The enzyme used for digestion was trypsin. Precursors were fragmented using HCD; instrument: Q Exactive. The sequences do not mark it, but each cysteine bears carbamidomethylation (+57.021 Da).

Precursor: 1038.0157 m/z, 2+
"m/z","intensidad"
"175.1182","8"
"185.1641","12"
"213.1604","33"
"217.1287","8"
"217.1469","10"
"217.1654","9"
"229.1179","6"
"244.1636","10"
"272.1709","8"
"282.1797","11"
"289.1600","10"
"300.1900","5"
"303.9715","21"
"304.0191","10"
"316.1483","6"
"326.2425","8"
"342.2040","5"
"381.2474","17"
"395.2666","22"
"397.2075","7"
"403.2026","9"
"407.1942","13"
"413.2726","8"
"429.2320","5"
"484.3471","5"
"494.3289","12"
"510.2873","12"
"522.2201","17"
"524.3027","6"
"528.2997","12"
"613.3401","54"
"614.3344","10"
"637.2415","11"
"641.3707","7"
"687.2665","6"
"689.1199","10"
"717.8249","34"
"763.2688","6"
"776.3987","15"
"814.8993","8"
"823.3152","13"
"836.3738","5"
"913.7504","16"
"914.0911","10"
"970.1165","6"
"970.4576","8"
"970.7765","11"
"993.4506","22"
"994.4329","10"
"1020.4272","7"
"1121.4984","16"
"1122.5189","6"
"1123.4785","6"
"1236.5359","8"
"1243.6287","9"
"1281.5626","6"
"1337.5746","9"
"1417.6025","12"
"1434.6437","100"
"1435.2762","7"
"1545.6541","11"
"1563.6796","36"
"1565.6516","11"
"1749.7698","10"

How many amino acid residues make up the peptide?
Length: 18 residues.

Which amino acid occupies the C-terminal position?
Arginine, symbol R.

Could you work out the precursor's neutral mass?
(m/z − 1.00728) × 2 = 2074.017 Da.

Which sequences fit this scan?
VLLSVEPTDQGCYPLNNR
Assignment confidence: confident

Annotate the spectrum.
- y1, 175.1182
- y2, 289.1600
- y3, 403.2026
- y5, 613.3401
- y6, 776.3987
- y8, 993.4506
- y9, 1121.4984
- y10, 1236.5359
- y11, 1337.5746
- y12, 1434.6437
- y12++, 717.8249
- y13, 1563.6796
- y15, 1749.7698
- b2, 213.1604
- b3, 326.2425
- b4, 413.2726
- y12-NH3, 1417.6025
- y13-H2O, 1545.6541
- b4-H2O, 395.2666
- b5-H2O, 494.3289
- a2, 185.1641
- internal-VE, 229.1179
- internal-LSV-H2O, 282.1797
- internal-LSV, 300.1900
- internal-SVE, 316.1483
- internal-LSVE, 429.2320

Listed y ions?
y1, y2, y3, y5, y6, y8, y9, y10, y11, y12, y13 and y15.

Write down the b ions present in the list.
b2, b3 and b4.

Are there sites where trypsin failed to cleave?
No missed sites.